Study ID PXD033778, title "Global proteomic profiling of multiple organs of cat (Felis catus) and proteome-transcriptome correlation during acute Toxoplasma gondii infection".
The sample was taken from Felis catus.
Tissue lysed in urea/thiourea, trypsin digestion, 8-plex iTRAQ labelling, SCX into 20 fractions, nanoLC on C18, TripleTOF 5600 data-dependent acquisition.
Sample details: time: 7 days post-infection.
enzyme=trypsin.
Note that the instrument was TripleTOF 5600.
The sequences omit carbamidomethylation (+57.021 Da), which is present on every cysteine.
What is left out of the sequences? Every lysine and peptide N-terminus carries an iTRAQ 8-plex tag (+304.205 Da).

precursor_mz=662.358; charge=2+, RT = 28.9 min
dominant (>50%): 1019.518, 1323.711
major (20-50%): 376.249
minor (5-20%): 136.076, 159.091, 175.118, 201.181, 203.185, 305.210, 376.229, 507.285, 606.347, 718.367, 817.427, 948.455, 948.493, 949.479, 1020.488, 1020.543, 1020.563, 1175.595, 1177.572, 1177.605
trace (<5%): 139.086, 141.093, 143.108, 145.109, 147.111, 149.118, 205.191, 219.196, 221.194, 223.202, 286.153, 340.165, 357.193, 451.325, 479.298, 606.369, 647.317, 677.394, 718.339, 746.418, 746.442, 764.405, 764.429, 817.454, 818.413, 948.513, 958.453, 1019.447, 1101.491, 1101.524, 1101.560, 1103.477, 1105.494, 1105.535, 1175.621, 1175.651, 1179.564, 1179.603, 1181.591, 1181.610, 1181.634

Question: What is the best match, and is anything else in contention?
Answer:
1. AMVASWAQR - almost certain

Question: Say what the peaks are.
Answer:
1323.711  precursor
376.249  b1
948.455  y8
507.285  b2
175.118  y1
718.367  y6
817.427  y7
159.091  immonium W
305.210  tag ion
647.317  y5
286.153  y2-NH3
677.394  b4
357.193  y3-NH3
606.369  b3
479.298  a2
764.429  b5
746.418  b5-H2O

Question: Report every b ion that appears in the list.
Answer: b1, b2, b3, b4 and b5.

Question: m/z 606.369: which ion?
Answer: The peak at m/z 606.369 comes from b3, that is, the first 3 residues (AMV), charge 1+.